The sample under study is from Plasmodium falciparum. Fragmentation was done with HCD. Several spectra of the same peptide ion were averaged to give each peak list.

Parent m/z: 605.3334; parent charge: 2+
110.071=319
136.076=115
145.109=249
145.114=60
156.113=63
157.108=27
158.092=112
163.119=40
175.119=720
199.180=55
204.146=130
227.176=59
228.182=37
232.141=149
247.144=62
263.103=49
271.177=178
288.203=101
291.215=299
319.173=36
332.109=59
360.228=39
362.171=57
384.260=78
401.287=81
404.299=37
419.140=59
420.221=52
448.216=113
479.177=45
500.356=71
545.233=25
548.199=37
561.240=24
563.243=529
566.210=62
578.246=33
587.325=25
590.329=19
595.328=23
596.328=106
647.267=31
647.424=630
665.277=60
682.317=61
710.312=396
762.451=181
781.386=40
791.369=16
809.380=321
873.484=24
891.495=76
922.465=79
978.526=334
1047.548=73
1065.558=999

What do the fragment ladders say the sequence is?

The precursor at m/z 605.3334, charge 2+, has a neutral mass of 1208.652 Da.

In the y series, reading runs from the C-terminus and begins at water plus a proton (19.018):
y1 175.119: +156.101 = R
y2 288.203: +113.084 = L/I
y3 401.287: +113.084 = L/I
y4 500.356: +99.069 = V
y5 647.424: +147.068 = F
y6 762.451: +115.027 = D
y7 891.495: +129.044 = E
y8 978.526: +87.031 = S
From the last y ion to the intact peptide (MH+): 231.13 = S with the terminal +144.10

The b series goes from the N-terminus, and its starting value is a proton (1.007):
b1 232.141: +231.134 = S with the terminal +144.10
b2 319.173: +87.032 = S
b3 448.216: +129.043 = E
b4 563.243: +115.027 = D
b5 710.312: +147.069 = F
b6 809.380: +99.068 = V
b7 922.465: +113.085 = L/I
Going from the last b ion to the whole peptide (MH+ minus water): 269.18 = tentatively L/I + R, order unknown

For the matched peptide, (+144.10)-SSEDFVILR, the calculated mass is 1208.652 Da. The masses do not tell L from I, so that choice is not read from the ladders.

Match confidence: 0.99
Interpreted peaks:
y1: 175.119
y5: 647.424
b4: 563.243
b5: 710.312
y8: 978.526
b6: 809.380
cleaved tag: 145.109
y6: 762.451
y2-NH3: 271.177
b1: 232.141
a1: 204.146
b3: 448.216
y1-NH3: 158.092
prec-H2O 2+: 596.328
y2: 288.203
y3: 401.287
b7: 922.465
y3-NH3: 384.260
y7: 891.495
y4: 500.356
internal FV: 247.144
a5: 682.317
internal SED: 332.109
internal IL: 227.176
internal DFV: 362.171
internal IL-CO: 199.180
a3: 420.221
internal DF: 263.103
internal SEDF: 479.177
a6: 781.386
internal FVI: 360.228
b2: 319.173
y1-H2O: 157.108
b4-H2O: 545.233
y7-H2O: 873.484
b6-H2O: 791.369